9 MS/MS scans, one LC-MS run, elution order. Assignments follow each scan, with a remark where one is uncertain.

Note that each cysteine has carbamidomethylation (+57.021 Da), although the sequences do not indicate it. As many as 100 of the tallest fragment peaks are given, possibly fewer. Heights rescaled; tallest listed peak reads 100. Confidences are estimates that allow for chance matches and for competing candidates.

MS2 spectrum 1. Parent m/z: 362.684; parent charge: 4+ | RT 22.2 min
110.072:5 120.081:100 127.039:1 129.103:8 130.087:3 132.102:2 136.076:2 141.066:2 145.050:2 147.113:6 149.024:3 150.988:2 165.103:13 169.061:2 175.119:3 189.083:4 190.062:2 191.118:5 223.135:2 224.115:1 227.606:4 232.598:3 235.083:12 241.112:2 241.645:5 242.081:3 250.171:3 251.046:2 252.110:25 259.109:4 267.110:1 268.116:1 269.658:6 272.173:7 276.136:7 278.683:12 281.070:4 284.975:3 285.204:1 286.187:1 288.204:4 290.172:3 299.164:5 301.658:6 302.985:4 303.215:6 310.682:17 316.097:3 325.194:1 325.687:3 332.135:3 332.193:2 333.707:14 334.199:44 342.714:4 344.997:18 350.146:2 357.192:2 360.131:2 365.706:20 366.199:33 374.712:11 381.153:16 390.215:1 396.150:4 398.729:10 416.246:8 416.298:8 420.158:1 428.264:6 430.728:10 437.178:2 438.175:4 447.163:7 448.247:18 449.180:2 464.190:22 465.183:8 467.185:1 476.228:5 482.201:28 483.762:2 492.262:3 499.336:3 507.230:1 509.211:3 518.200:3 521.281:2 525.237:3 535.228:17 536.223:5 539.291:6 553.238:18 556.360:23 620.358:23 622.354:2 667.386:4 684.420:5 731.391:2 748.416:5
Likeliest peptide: NHETAFQGM(ox)LRK - secure, 99%
Elemental formula: C61H98N20O19S; Theoretical neutral mass: 1446.7038 Da; Cleavages seen: 9 of 11; Precursor neutral mass: 1446.707 Da; Order not shown by the fragments: N1-H2, G8-M9
Assigned peaks: imm. F = 120.081, y6-NH3^2 = 366.199, b4 = 482.201, b2 = 252.110, y5 = 620.358, y5-CH4SO = 556.360, b4-H2O = 464.190, b5 = 553.238, y7^2 = 448.247, b5-H2O = 535.228, y5^2 = 310.682, b3 = 381.153, y5-CH4SO^2 = 278.683, b2-NH3 = 235.083, y6^2 = 374.712, y3 = 416.298, y7-CH4SO^2 = 416.246, y1-H2O = 129.103, int(FQ) = 276.136, y2 = 303.215, y1 = 147.113, y7^3 = 299.164, imm. H = 110.072, y6-CH4SO = 684.420, y6 = 748.416, y6-CH4SO^2 = 342.714, y4-CH4SO = 499.336, b4-H2O^2 = 232.598, y1-NH3 = 130.087, y8^2 = 483.762, y6-NH3 = 731.391, b5-H2O^2 = 268.116, y2-H2O = 285.204, y2-NH3 = 286.187, a2 = 224.115, int(HE) = 267.110

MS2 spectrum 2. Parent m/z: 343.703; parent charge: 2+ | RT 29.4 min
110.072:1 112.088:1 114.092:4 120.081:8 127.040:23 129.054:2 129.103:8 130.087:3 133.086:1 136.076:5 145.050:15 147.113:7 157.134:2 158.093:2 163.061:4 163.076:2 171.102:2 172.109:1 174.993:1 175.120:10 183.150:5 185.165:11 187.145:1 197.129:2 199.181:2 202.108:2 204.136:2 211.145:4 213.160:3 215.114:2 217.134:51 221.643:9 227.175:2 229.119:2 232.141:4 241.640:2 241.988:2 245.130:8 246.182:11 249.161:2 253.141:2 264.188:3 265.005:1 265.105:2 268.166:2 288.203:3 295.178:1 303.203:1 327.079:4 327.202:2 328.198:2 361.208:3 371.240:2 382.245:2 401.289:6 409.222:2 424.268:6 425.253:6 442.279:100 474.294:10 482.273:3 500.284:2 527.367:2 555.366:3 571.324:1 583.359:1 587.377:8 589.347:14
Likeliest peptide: PFPLGR - favoured, 80%
Precursor neutral mass: 685.391 Da
Assigned peaks: y4 = 442.279, a2 = 217.134, y5 = 589.347, y1 = 175.120, y4^2 = 221.643, imm. F = 120.081, b2 = 245.130, y4-NH3 = 425.253, y4-H2O = 424.268, int(PL-CO) = 183.150, y2 = 232.141, int(PL) = 211.145, y1-NH3 = 158.093, int(PLG) = 268.166, y2-NH3 = 215.114, y3-NH3 = 328.198, imm. R-NH3 = 112.088, y5^2 = 295.178

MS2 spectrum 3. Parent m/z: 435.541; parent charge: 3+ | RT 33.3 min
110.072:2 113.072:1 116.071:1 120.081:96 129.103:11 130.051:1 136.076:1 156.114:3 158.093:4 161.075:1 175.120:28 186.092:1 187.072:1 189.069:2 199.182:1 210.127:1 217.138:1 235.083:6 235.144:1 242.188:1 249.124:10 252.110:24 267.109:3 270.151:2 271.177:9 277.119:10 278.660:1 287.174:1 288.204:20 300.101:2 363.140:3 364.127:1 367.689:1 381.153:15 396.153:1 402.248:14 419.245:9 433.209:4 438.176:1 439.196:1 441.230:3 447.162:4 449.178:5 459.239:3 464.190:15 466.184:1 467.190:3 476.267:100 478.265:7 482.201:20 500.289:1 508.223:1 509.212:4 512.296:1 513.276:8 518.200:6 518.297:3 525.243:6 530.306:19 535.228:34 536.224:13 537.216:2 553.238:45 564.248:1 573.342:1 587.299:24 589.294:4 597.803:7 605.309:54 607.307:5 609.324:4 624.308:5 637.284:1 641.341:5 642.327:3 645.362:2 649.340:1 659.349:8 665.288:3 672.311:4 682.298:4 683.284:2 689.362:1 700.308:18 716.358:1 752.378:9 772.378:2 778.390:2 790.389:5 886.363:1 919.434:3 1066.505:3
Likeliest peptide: NHETAFQ(deam)GMLR - secure, 99%
Elemental formula: C55H85N17O18S; Theoretical neutral mass: 1303.5979 Da; Cleavages seen: 9 of 10; Precursor neutral mass: 1303.601 Da; Order not shown by the fragments: N1-H2
Assigned peaks: y4 = 476.267, imm. F = 120.081, y5 = 605.309, b5 = 553.238, b5-H2O = 535.228, y1 = 175.120, b2 = 252.110, y2 = 288.204, b4 = 482.201, b6 = 700.308, b4-H2O = 464.190, b3 = 381.153, b5^2 = 277.119, y6 = 752.378, y2-NH3 = 271.177, y3 = 419.245, b2-NH3 = 235.083, a5 = 525.243, a6 = 672.311, y1-NH3 = 158.093, b9^2 = 509.212, b6-H2O = 682.298, b3-H2O = 363.140, y4-NH3 = 459.239, int(HE) = 267.109, b6-NH3 = 683.284, imm. H = 110.072, int(GM) = 189.069, b3-NH3 = 364.127, int(GM-CO) = 161.075, y3^2 = 210.127, int(HETA) = 439.196, int(Q(deam)G) = 187.072

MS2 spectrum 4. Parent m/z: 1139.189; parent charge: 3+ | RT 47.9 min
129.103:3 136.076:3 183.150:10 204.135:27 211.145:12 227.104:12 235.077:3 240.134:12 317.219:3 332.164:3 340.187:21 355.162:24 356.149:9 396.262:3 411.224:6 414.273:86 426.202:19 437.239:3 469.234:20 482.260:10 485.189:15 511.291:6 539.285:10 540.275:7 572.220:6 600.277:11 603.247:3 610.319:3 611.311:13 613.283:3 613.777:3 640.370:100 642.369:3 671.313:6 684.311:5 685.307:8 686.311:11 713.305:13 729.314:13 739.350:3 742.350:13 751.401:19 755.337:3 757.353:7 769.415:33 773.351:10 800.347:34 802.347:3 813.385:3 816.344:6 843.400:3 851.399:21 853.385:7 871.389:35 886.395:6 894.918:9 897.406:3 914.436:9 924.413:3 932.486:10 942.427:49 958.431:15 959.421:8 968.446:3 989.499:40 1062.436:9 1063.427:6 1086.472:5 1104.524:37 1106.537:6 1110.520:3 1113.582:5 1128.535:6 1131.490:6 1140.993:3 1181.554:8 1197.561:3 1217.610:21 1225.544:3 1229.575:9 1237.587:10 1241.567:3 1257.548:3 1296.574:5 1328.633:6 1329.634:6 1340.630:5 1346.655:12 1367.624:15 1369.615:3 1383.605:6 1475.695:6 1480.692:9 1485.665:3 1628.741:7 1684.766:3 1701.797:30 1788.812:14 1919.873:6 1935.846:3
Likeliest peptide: AAPLEEMEAPAADAIM(ox)SPEEELDGYEPEPLGK - secure, 99%
Elemental formula: C147H227N33O56S2; Theoretical neutral mass: 3414.5371 Da; Cleavages seen: 24 of 31; Precursor neutral mass: 3414.545 Da; Order not shown by the fragments: A1-P3, L4-E5, P10-A11, P18-E19, P27-E28, G31-K32
Assigned peaks: y6 = 640.370, y4 = 414.273, b9 = 942.427, y9 = 989.499, y10 = 1104.524, b8 = 871.389, y7 = 769.415, y15 = 1701.797, y2 = 204.135, int(PAAD) = 355.162, y15^2 = 851.399, int(PLE) = 340.187, y11 = 1217.610, int(PLEE) = 469.234, int(PAADA) = 426.202, y7-H2O = 751.401, int(PEEE) = 485.189, b14 = 1367.624, y16 = 1788.812, int(PLEEME) = 729.314, b7 = 742.350, b6 = 611.311, int(PEEELD) = 713.305, int(PL) = 211.145, b3 = 240.134, int(PE) = 227.104, y12 = 1346.655, int(PLEEM) = 600.277, y23^2 = 1237.587, int(PL-CO) = 183.150, int(PAADAI) = 539.285, y8 = 932.486, b5 = 482.260, b15 = 1480.692, a9 = 914.436, y16^2 = 894.918, int(PEE) = 356.149, b12 = 1181.554, y17-H2O^2 = 959.421, b8-H2O = 853.385, y30-NH3^2 = 1628.741, y12-NH3 = 1329.634, y13 = 1475.695, y12-H2O = 1328.633, y16-NH3^2 = 886.395, int(APLE) = 411.224, b13 = 1296.574, y1-H2O = 129.103, y3 = 317.219, a8 = 843.400, int(PEPL) = 437.239, y4-H2O = 396.262, y17 = 1935.846, b9-H2O = 924.413, int(AIM(ox)) = 332.164, y15-NH3 = 1684.766, b11 = 1110.520, y17^2 = 968.446, imm. Y = 136.076, int(M(ox)S) = 235.077

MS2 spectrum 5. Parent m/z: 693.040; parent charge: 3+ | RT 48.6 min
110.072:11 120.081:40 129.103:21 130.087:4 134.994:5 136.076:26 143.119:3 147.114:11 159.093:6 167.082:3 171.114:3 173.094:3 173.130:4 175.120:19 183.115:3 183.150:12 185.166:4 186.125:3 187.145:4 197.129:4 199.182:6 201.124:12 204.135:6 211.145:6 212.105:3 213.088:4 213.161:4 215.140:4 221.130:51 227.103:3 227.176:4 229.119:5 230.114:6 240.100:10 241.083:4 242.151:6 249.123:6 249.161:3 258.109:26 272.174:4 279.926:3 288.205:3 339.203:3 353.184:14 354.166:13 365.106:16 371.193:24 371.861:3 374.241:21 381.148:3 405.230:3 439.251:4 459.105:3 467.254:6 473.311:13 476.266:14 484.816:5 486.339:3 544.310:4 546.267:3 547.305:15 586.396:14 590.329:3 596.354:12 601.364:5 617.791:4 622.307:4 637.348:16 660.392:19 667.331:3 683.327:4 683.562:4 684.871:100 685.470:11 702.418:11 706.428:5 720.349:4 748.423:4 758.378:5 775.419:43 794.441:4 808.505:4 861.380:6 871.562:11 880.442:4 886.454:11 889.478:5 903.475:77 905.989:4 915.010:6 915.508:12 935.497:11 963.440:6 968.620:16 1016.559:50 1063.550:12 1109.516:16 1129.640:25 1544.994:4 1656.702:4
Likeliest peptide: (ac)-VQQHRQEIIQDLAAMVR - secure, 99%
Elemental formula: C88H149N29O27S; Theoretical neutral mass: 2076.0898 Da; Cleavages seen: 9 of 16; Precursor neutral mass: 2076.098 Da; Order not shown by the fragments: V1-E7, M15-V16
Assigned peaks: y12-H2O^2 = 684.871, y8 = 903.475, y9 = 1016.559, y7 = 775.419, y10 = 1129.640, int(QEI) = 371.193, y6 = 660.392, y1 = 175.120, y5 = 547.305, int(QEI-H2O) = 353.184, y4 = 476.266, imm. H = 110.072, y8-NH3 = 886.454, a2 = 242.151, y3 = 405.230
Likely co-fragmented peptide: TFYGLHQDFPSVVLVGLGK [z=3] - y1 = 147.114, y2 = 204.135, b2 = 249.123, y4 = 374.241, y5 = 473.311, y6 = 586.396, y9 = 871.562, y10 = 968.620, b9 = 1109.516

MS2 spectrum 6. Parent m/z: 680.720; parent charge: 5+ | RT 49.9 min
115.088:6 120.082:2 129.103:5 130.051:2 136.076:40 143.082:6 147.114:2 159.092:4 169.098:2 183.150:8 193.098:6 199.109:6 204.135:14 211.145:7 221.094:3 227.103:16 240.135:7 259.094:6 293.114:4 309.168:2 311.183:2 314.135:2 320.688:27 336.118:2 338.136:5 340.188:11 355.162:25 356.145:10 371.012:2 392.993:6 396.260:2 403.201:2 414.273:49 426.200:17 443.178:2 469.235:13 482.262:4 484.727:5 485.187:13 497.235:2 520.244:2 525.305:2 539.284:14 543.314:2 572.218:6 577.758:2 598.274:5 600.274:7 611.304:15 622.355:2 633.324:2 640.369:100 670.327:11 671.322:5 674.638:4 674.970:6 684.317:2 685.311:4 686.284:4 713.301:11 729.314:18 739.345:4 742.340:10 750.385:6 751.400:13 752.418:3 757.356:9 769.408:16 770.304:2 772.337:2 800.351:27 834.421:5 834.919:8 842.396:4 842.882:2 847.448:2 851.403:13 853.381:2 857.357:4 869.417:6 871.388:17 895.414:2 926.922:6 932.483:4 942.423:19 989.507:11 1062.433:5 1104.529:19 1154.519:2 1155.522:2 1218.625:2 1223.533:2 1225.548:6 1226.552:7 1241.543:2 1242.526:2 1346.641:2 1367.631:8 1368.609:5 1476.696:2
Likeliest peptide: AAPLEEMEAPAADAIMSPEEELDGYEPEPLGK - secure, 99%
Elemental formula: C147H227N33O55S2; Theoretical neutral mass: 3398.5422 Da; Cleavages seen: 19 of 31; Precursor neutral mass: 3398.564 Da; Order not shown by the fragments: L4-E5, P10-A14, I15-S17, P18-E20, E21-L22, P29-L30
Assigned peaks: y6 = 640.369, y4 = 414.273, imm. Y = 136.076, y6^2 = 320.688, int(PAAD) = 355.162, b9 = 942.423, y10 = 1104.529, int(PLEEME) = 729.314, b8 = 871.388, int(PAADA) = 426.200, y7 = 769.408, int(PE) = 227.103, b6 = 611.304, int(PAADAI) = 539.284, y2 = 204.135, y7-H2O = 751.400, int(PLEE) = 469.235, y15^2 = 851.403, int(PEEE) = 485.187, int(PEEELD) = 713.301, y9 = 989.507, int(PLE) = 340.188, int(PEE) = 356.145, b7 = 742.340, int(PL-CO) = 183.150, b14 = 1367.631, int(PLEEM) = 600.274, int(PL) = 211.145, b3 = 240.135, b2 = 143.082, int(GY-CO) = 193.098, int(PE-CO) = 199.109, int(EE) = 259.094, a2 = 115.088, int(PEEEL) = 598.274, y1-H2O = 129.103, int(PEE-H2O) = 338.136, b5 = 482.262, y15-H2O^2 = 842.396, int(YE) = 293.114, y8 = 932.483, int(GY) = 221.094, y5-H2O = 525.305, int(SPEE) = 443.178, y15-NH3^2 = 842.882, int(SPE) = 314.135, y4-H2O = 396.260, y5 = 543.314, y6-H2O = 622.355, int(AP) = 169.098, b8-H2O = 853.381, y12 = 1346.641, y1 = 147.114, int(AIMS) = 403.201, int(DGY) = 336.118

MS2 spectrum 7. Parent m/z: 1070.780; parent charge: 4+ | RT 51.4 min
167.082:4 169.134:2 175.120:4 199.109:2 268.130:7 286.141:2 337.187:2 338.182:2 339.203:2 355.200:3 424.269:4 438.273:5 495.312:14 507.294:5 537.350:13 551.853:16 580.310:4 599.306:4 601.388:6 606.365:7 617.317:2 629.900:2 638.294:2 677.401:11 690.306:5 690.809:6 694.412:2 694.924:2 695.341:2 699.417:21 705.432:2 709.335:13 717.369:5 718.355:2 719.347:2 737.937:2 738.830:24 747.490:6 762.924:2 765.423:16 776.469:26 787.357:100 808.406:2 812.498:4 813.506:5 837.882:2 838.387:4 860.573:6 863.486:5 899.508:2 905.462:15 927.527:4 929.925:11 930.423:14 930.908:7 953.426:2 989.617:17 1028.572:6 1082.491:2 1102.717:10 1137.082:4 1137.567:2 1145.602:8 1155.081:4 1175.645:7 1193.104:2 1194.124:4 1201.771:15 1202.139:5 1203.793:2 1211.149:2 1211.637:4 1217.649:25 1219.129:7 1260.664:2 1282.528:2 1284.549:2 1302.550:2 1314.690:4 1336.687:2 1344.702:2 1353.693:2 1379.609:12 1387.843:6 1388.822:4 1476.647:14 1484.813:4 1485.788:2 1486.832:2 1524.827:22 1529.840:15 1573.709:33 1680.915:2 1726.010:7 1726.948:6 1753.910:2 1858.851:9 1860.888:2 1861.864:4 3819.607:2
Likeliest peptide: RPAVLPLLELVGESGNNTSTDGSLPSTPPPAEEEEDELYR at M+1 - outside chance, 35%; RPAVLPLLELVGESGNN(deam)TSTDGSLPSTPPPAEEEEDELYR - outside chance, 25%; RPAVLPLLELVGESGN(deam)NTSTDGSLPSTPPPAEEEEDELYR - outside chance, 25%
Precursor neutral mass: 4279.091 Da (M+1 peak)
Assigned peaks for the first candidate: y13^2 = 787.357, y13 = 1573.709, y12^2 = 738.830, b9 = 989.617, b10^2 = 551.853, b11 = 1201.771, b9^2 = 495.312, y16^2 isotope = 930.423, y12 = 1476.647, b5 = 537.350, y11 = 1379.609, y16^2 = 929.925, b10 = 1102.717, y16 = 1858.851, b23-H2O^2 = 1145.602, int(VGE-H2O) = 268.130, b11^2 = 601.388, y11^2 isotope = 690.809, b8 = 860.573, b13 = 1387.843, b7 = 747.490, b24-H2O^2 = 1202.139, y11^2 = 690.306, y14^2 isotope = 838.387, y4 = 580.310, y1 = 175.120, b4 = 424.269, int(GSLP) = 355.200, int(VGE) = 286.141, b27-H2O^2 = 1344.702, y7 = 953.426, b12^2 = 629.900, b27^2 = 1353.693, y2 = 338.182, y5 = 695.341, b24^2 = 1211.149, b13^2 = 694.412, b14^2 = 737.937, y14^2 = 837.882, int(TP) = 199.109

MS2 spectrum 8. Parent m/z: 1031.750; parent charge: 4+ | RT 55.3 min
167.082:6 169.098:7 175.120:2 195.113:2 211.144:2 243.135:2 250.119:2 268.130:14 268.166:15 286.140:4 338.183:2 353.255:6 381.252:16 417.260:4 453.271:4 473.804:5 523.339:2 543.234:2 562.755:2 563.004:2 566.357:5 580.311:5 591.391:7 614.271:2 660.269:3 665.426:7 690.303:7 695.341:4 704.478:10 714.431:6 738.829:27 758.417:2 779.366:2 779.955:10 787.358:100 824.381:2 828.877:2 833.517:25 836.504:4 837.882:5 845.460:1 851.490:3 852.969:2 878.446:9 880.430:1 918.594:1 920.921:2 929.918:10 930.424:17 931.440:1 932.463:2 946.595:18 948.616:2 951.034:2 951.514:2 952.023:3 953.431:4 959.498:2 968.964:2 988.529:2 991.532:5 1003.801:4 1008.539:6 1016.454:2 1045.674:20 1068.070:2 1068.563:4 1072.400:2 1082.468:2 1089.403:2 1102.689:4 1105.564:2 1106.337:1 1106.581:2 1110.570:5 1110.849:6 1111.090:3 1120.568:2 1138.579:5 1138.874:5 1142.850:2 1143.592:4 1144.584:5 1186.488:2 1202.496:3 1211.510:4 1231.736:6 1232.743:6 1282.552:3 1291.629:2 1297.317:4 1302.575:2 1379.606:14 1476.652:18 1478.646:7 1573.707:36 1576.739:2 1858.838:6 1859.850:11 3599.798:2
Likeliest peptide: PAVLPLLELVGESGNNTSTDGSLPSTPPPAEEEEDELYR at M+1 - outside chance, 30%; PAVLPLLELVGESGNN(deam)TSTDGSLPSTPPPAEEEEDELYR - outside chance, 30%; PAVLPLLELVGESGN(deam)NTSTDGSLPSTPPPAEEEEDELYR - outside chance, 30%
Precursor neutral mass: 4122.971 Da (M+1 peak)
Assigned peaks for the first candidate: y13^2 = 787.358, y13 = 1573.707, y12^2 = 738.829, b8 = 833.517, b10 = 1045.674, y12 = 1476.652, b9 = 946.595, y16^2 isotope = 930.424, b4 = 381.252, b3 = 268.166, int(VGE-H2O) = 268.130, y11 = 1379.606, y16 isotope = 1859.850, b7 = 704.478, y16^2 = 929.918, b2 = 169.098, int(PLLELV) = 665.426, y11^2 = 690.303, b6 = 591.391, y16 = 1858.838, b12 isotope = 1232.743, b12 = 1231.736, a4 = 353.255, y14^2 = 837.882, int(PLLEL) = 566.357, y4 = 580.311, int(VGE) = 286.140, int(PLLE) = 453.271, y9 = 1211.510, y7 = 953.431, b11 = 1102.689, y5 = 695.341, y10 = 1282.552, y1 = 175.120, int(LE) = 243.135, y8 = 1082.468, y14-H2O^2 = 828.877, y6 = 824.381, y16-H2O^2 = 920.921, y2 = 338.183, int(LP) = 211.144, int(PP) = 195.113

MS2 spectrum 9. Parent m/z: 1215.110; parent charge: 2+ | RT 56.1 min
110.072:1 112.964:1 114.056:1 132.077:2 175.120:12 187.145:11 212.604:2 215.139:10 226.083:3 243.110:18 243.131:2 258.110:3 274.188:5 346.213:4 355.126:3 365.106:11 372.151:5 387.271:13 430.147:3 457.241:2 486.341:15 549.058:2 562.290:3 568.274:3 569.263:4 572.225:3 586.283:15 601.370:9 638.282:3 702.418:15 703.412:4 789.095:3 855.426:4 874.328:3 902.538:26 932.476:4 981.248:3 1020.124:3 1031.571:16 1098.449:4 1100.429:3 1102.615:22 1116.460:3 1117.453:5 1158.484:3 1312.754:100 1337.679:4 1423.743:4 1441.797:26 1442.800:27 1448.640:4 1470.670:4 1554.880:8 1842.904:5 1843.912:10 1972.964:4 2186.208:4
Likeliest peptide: (ac)-TINQESCIEPLAESITDVLVR - probable, 85%; (ac)-TINQSECIEPLAESITDVLVR - outside chance, 5%
The peaks leave doubt about the order of one residue pair.
Elemental formula: C103H173N27O38S; Theoretical neutral mass: 2428.2156 Da; Cleavages seen: 12 of 20; Precursor neutral mass: 2428.205 Da; Order not shown by the fragments: T1-C7, P10-L11, S14-I15
Assigned peaks for the first candidate: y12 = 1312.754, y13 isotope = 1442.800, y13 = 1441.797, y8 = 902.538, y10 = 1102.615, int(NQ) = 243.110, y9 = 1031.571, y4 = 486.341, y6 = 702.418, y3 = 387.271, y1 = 175.120, int(IT-CO) = 187.145, int(IT) = 215.139, y5 = 601.370, y14 = 1554.880, y2 = 274.188, int(NQE) = 372.151, int(QE) = 258.110

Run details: Origin (species): Homo sapiens. For digestion, trypsin was used. Peptide fragmentation: HCD.